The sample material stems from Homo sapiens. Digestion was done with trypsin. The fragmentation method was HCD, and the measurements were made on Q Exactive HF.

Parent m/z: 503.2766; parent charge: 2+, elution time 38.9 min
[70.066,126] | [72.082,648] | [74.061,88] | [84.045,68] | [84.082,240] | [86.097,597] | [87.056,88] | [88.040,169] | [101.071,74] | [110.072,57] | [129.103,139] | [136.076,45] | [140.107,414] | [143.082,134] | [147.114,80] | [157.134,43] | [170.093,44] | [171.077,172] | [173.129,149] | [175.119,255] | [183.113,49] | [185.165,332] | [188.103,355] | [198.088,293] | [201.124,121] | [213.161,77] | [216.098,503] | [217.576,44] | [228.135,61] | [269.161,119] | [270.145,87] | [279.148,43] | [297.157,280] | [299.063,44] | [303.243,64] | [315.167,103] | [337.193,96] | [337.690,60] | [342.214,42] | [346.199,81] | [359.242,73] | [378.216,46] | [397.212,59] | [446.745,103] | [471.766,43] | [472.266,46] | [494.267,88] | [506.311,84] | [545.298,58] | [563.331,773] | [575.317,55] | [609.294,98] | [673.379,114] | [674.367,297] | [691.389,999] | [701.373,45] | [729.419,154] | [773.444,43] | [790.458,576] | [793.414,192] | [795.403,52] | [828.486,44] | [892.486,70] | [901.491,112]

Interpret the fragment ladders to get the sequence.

The precursor, m/z 503.2766 with charge state 2+, has neutral mass 1004.539 Da.

Take water plus a proton (19.018) as the start and read the y series from the C-terminus:
y1 175.119: +156.101 = R
y 359.242: +184.123 = maybe A + L/I; order not shown
y 506.311: +147.069 = F
y 563.331: +57.020 = G
y 691.389: +128.058 = Q
y 790.458: +99.069 = V
Step from the final y ion to the whole peptide (MH+): 215.09 = maybe N + T, or Q + S; order not shown

b series, read from the N-terminus, beginning at a proton (1.007):
b2 216.098: +215.091 = maybe N + T, or Q + S; order not shown
b3 315.167: +99.069 = V

Partial sequence: [215.091]VQGF[184.123]R.

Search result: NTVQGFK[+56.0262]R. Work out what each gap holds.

NT weighs 215.091, for the gap of 215.091.
K[+56.0262] weighs 184.121, for the gap of 184.123.
The whole peptide comes to 1004.540 Da, against 1004.539 measured.

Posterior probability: 90%
Matched peaks: y1 at 175.119; y2 at 359.242; y3 at 506.311; y4 at 563.331; y5 at 691.389; y5++ at 346.199; y6 at 790.458; b2 at 216.098; b3 at 315.167; y2-NH3 at 342.214; y5-NH3 at 674.367; y5-NH3++ at 337.690; b2-H2O at 198.088; b3-H2O at 297.157; a1 at 87.056; a2 at 188.103; int(TV-CO) at 173.129; int(TV-H2O) at 183.113; int(TV) at 201.124; int(VQ) at 228.135; Imm-V at 72.082; Imm-T at 74.061; Imm-Q-NH3 at 84.045; Imm-Q at 101.071